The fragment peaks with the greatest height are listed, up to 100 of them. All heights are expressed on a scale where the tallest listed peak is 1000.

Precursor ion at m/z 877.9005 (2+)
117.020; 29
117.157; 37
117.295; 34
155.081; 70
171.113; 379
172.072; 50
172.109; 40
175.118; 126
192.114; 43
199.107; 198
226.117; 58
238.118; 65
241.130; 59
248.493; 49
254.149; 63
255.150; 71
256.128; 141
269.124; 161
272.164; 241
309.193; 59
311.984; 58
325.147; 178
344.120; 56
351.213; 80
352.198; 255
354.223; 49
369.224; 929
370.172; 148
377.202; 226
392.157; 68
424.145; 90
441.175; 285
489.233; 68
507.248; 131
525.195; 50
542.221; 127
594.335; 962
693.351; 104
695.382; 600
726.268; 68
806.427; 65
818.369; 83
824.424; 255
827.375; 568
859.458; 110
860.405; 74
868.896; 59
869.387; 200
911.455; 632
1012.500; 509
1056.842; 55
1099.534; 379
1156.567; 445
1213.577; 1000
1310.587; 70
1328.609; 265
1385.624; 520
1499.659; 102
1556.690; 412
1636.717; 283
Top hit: TPGNGDGGSTSETPQPPR (confidence 99%)
PTMs: none
Formula: C70H111N23O30
Precursor error: -0.2 ppm
Share of listed intensity explained: 84%
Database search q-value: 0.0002
Explained peaks: y1 at 175.12, y3 at 369.22, y5 at 594.34, y6 at 695.38, y7 at 824.42, y8 at 911.46, y9 at 1012.50, y10 at 1099.53, y11 at 1156.57, y12 at 1213.58, y13 at 1328.61, y14 at 1385.62, y15 at 1499.66, y16 at 1556.69, y17^2 at 827.38, b2 at 199.11, b3 at 256.13, b4 at 370.17, b6 at 542.22, y3-18 at 351.21, y3-17 at 352.20, y13-18 at 1310.59, y17-17 at 1636.72, y17-18^2 at 818.37, b3-18 at 238.12, b6-17 at 525.20, b9-17 at 726.27, a2 at 171.11, precursor-18^2 at 868.90, precursor-17^2 at 869.39, int(PG) at 155.08, int(GN) at 172.07, int(PQ) at 226.12, int(PGN) at 269.12, int(GNGD) at 344.12, int(PGNGD) at 441.18

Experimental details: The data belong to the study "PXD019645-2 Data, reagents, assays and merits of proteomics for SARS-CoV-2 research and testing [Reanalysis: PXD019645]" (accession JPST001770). The study provides deep-scale proteomes of cell lines used in SARS-CoV-2 research (Calu-3, Caco-2, ACE2-transfected A549 and Vero E6) and follows proteome changes in Vero E6 cells on viral infection. It also builds spectral libraries for DIA and PRM assays of SARS-CoV-2 proteins. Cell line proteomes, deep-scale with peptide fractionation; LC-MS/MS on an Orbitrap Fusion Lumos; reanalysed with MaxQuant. Proteins were cut into peptides with trypsin. The instrument was Orbitrap Fusion Lumos.